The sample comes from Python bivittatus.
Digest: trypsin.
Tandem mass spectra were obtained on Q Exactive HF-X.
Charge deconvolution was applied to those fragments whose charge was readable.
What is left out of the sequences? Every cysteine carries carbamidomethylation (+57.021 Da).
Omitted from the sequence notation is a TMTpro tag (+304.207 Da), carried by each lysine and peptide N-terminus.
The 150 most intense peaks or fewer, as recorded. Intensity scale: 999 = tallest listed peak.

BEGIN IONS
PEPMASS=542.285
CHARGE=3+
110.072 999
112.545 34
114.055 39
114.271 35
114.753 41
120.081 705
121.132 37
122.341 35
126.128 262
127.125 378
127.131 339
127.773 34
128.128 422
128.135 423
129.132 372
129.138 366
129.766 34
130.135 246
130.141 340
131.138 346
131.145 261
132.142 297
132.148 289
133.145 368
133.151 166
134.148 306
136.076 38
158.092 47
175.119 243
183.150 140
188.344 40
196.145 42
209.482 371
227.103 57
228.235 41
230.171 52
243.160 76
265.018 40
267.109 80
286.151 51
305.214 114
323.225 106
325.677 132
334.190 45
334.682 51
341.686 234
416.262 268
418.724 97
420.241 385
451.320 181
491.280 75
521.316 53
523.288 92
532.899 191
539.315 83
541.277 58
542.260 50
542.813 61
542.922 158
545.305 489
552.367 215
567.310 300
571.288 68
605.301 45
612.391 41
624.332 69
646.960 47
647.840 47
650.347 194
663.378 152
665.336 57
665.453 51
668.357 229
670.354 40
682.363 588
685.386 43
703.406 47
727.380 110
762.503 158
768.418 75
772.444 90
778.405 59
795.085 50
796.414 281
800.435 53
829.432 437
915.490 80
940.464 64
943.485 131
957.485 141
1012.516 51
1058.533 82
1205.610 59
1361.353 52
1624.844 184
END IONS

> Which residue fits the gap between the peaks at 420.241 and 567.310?
The spacing of 147.069 matches phenylalanine (F), whose residue mass is 147.068.

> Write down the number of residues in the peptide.
Number of residues: 10.

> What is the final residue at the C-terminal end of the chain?
R, arginine.

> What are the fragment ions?
  175.12 y1
  416.26 y3
  545.31 y4
  682.36 y5
  341.69 y5^2
  829.43 y6
  957.49 y7
  1058.53 y8
  1205.61 y9
  420.24 b1
  567.31 b2
  668.36 b3
  796.41 b4
  943.49 b5
  605.30 b7^2
  158.09 y1-NH3
  286.15 y2-NH3
  665.34 y5-NH3
  940.46 y7-NH3
  650.35 b3-H2O
  778.41 b4-H2O
  539.32 a2
  768.42 a4
  915.49 a5
  1624.84 parent
  267.11 HE internal
  110.07 imm(H)
  120.08 imm(F)
  305.21 tag ion
  126.13 tag reporter
  127.13 tag reporter
  127.13 tag reporter
  128.13 tag reporter
  128.14 tag reporter
  129.13 tag reporter
  129.14 tag reporter
  130.14 tag reporter
  130.14 tag reporter
  131.14 tag reporter
  131.15 tag reporter
  132.14 tag reporter
  132.15 tag reporter
  133.15 tag reporter
  133.15 tag reporter
  134.15 tag reporter

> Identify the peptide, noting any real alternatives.
DFTQFHELQR
Chance of being right: 99%